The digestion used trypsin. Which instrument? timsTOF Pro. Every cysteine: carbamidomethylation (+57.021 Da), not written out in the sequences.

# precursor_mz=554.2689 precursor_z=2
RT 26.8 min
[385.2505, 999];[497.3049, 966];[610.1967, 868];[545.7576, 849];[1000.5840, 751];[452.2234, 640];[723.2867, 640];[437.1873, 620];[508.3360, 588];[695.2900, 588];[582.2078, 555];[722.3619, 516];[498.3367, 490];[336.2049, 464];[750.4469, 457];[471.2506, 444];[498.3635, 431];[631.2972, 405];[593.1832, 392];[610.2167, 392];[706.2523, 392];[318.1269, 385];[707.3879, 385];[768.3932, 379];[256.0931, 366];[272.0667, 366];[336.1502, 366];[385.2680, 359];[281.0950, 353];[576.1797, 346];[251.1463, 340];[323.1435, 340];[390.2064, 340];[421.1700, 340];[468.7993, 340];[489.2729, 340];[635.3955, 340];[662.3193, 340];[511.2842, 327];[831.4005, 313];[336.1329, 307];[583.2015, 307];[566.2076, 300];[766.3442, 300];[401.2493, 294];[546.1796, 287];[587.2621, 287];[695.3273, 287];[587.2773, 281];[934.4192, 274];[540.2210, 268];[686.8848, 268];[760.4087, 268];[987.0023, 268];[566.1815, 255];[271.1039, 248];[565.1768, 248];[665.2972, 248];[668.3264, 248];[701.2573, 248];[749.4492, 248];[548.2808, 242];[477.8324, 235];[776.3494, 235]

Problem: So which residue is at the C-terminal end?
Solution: R (arginine).

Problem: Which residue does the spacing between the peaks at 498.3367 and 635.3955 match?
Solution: Observed 137.0588, residue mass 137.0589, matched to histidine (H).

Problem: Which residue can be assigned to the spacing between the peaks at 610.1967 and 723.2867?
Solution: Subtraction gives 113.0900, which matches the residue mass of leucine or isoleucine (L/I) (113.0841).

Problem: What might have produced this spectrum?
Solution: [Gln->pyro-Glu]-QCSNHLPLR
Reliability: 99%
Competing matches: none found

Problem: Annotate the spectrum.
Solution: y3 = 385.2505, y4 = 498.3367, y5 = 635.3955, y6 = 749.4492, b2 = 272.0667, b5 = 610.1967, b6 = 723.2867, b5-NH3 = 593.1832, b6-NH3 = 706.2523, a5 = 582.2078, a6 = 695.2900, prec-NH3++ = 545.7576, internal SNHL = 452.2234